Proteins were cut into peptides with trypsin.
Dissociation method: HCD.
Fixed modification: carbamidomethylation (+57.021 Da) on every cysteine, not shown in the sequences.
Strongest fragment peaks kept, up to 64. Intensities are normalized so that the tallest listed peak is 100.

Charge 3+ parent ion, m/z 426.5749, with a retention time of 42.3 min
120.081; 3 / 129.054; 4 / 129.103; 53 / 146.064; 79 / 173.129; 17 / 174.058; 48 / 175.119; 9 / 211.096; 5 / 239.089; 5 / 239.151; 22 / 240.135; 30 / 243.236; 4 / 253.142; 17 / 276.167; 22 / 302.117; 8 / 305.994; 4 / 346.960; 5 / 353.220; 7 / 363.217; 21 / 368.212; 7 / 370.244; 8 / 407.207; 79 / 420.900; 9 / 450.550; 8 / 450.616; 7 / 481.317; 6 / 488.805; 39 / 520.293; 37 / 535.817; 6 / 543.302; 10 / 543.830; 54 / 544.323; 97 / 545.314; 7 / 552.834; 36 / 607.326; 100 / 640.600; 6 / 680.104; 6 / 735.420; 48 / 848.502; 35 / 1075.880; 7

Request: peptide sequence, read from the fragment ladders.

A precursor at m/z 426.5749 with charge 3+ means a neutral mass of 1276.703 Da.

y ions read from the C-terminal end; the starting point is water plus a proton (19.018):
y1 175.119: +156.101 = R
y2 276.167: +101.048 = T
y3 407.207: +131.040 = M
y4 520.293: +113.086 = L/I
y5 607.326: +87.033 = S
y6 735.420: +128.094 = K
y7 848.502: +113.082 = L/I
Step from the last y ion to MH+: 429.21 = an unassigned stretch

b ladder (N-terminus first), start = proton (1.007):
b1 174.058: +173.051 = M with the terminal +42.01
b2 302.117: +128.059 = Q
b4 543.302: +241.185 = a gap that fits K + L/I (order open)

Joining the ladders at b 302.117 and y 848.502: 128.10 = K

The peptide comes out as [+42.0106]-MQKIKSLMTR, calculated mass 1276.700 Da. Note that the steps do not separate L from I.

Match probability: 99%
Peak annotations:
a1 146.06
b1 174.06
y1 175.12
y2 276.17
b2 302.12
y6²⁺ 368.21
int QKI 370.24
y3 407.21
p-NH3³⁺ 420.90
y8²⁺ 488.81
y4 520.29
b4 543.30
y9-H2O²⁺ 543.83
y9-NH3²⁺ 544.32
y9²⁺ 552.83
y5 607.33
y6 735.42
y7 848.50